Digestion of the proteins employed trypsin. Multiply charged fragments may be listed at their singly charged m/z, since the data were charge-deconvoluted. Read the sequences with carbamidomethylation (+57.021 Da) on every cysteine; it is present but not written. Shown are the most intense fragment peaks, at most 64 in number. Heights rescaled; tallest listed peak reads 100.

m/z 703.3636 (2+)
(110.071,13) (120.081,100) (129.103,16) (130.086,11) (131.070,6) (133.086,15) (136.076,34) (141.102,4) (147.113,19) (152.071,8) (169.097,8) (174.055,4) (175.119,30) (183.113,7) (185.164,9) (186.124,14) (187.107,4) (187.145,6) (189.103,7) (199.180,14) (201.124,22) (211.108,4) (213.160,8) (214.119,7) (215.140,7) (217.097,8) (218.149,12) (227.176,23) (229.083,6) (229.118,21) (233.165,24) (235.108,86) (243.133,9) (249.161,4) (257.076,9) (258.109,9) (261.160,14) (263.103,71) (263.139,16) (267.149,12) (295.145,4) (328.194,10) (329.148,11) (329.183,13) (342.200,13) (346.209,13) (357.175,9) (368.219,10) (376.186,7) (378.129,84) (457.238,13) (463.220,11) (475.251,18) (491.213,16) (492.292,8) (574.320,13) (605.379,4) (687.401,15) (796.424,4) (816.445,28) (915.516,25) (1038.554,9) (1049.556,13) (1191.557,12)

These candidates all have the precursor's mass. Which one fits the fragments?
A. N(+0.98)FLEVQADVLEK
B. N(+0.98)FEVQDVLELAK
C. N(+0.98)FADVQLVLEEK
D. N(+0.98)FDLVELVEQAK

(D)

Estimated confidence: 99%
Fragment ions:
120.08  imm. F
129.10  y(1)-H2O
130.09  y(1)-NH3
147.11  y(1)
185.16  internal LV-CO
201.12  y(2)-NH3
213.16  internal LV
215.14  internal EL-CO
218.15  y(2)
229.12  internal DL
235.11  a(2)
243.13  internal EL
258.11  internal EQ
263.10  b(2)
329.15  internal EQA
329.18  y(3)-NH3
342.20  internal LVE
346.21  y(3)
357.18  internal VEQ
376.19  internal FDL
378.13  b(3)
457.24  y(4)-H2O
463.22  a(4)
475.25  y(4)
491.21  b(4)
574.32  y(5)
687.40  y(6)
816.45  y(7)
915.52  y(8)